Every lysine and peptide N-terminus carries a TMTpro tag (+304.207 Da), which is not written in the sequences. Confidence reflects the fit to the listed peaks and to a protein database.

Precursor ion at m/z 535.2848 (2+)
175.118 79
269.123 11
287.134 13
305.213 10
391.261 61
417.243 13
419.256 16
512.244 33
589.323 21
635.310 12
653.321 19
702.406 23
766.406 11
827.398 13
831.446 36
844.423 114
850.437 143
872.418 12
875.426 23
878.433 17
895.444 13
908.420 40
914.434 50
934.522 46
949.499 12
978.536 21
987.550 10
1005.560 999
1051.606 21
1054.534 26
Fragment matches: y1 at 175.118, y2-17 at 287.134, tag ion at 305.213, a2 at 391.261, y3 at 417.243, b2 at 419.256, b4-64 at 589.323, b4-18 at 635.310, b4 at 653.321, b5-64 at 702.406, b5 at 766.406, b6-64 at 831.446, b6 at 895.444
Ranked matches:
1. GGM(ox)SLER (90%)
Mods: oxidation on M3
Chemical formula: C37[13C]7H77N11[15N]2O15S
Precursor error: -0.7 ppm
Organism: Mus musculus
Neutral mass: 1068.555 Da
Order not shown by the fragments: G1-G2, M3-S4

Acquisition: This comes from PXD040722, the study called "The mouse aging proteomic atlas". The material is from Mus musculus. The sample: strain: C57BL/6J; genotype: wild type; mixed in run: ages 6, 15, 24 and 30 months. Proteins were subjected to digestion with trypsin. Recorded on Orbitrap Fusion Lumos.